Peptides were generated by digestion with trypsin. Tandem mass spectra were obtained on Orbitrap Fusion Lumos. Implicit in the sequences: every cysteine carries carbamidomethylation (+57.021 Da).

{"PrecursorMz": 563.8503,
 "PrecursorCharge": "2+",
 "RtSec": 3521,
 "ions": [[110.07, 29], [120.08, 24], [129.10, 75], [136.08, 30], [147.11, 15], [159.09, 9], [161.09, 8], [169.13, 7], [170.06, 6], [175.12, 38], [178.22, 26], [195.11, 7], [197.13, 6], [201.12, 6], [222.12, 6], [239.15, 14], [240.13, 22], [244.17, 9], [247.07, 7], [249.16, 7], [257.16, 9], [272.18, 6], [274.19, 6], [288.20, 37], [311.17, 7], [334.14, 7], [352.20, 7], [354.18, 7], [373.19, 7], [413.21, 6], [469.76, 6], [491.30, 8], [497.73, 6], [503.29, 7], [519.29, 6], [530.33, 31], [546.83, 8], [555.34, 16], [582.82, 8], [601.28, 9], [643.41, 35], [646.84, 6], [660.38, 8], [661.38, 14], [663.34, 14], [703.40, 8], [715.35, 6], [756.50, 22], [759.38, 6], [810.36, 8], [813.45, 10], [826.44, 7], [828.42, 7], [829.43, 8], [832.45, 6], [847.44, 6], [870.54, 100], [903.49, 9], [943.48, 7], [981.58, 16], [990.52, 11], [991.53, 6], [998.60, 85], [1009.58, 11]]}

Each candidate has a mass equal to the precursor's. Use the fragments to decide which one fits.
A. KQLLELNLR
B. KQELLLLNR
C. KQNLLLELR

Candidate C, KQNLLLELR. Count the b and y ions that match: 5 for A, 4 for B and 8 for C.

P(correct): 0.99
Ion assignments:
y1: 175.12
y2: 288.20
y4: 530.33
y5: 643.41
y6: 756.50
y7: 870.54
y8: 998.60
b2: 257.16
y8-NH3: 981.58
b2-H2O: 239.15
b2-NH3: 240.13
b3-NH3: 354.18
p-NH3++: 555.34